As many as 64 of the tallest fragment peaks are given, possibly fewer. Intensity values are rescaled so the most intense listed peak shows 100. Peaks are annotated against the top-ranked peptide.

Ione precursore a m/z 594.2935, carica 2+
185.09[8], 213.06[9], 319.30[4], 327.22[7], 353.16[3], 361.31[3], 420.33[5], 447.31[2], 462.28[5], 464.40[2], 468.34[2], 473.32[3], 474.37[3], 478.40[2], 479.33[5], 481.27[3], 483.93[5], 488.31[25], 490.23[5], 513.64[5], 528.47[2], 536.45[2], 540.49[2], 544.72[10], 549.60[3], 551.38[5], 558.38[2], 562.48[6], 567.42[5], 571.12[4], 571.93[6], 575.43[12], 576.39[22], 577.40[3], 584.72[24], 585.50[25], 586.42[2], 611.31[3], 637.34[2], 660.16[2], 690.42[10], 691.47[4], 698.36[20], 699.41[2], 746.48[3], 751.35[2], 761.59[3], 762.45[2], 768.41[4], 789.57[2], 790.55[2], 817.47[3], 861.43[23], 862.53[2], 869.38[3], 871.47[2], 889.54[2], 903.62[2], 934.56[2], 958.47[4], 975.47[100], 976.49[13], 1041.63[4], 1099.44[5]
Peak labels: y3 +TAK (319.30), y4 +T (420.33), y5 +M (551.38), y6 +M[Oxidation] (698.36), y7 +Y (861.43), y8 +N (975.47), y8++ (488.31), y9++ +I (544.72), b2 +VI (213.06), b3 +N (327.22), b4 +Y (490.23), b5 +M[Oxidation] (637.34), b6 +M (768.41), b7 +T (869.38), b9 +TA (1041.63), y8-NH3 (958.47), b4-NH3 (473.32), b6-NH3 (751.35), a4 (462.28), precursor-H2O++ (585.50), y6 13C (699.41), y7 13C (862.53), y8 13C (976.49)
Ranked matches: {"VINYM[Oxidation]MTTAK": "70%", "VINYMM[Oxidation]TTAK": "30%"}
The doubt is over which residue is modified.
Measured neutral mass: 1186.572 Da

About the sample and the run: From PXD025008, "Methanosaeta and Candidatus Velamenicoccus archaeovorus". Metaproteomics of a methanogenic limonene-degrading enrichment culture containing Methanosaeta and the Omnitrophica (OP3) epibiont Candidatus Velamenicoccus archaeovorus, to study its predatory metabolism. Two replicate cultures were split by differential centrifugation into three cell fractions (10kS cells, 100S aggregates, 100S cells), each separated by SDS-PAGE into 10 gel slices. Experimental condition: run type: fraction series; organism: Methanosaeta and Candidatus Velamenicoccus archaeovorus (enrichment culture); material: cells; medium: methanogenic medium with limonene as carbon source; fraction: gel slice 10. Proteins were proteolysed with trypsin. How were the spectra acquired? On LTQ Orbitrap Velos, using CID. Low-resolution MS/MS; allow 0.5 m/z on fragment masses.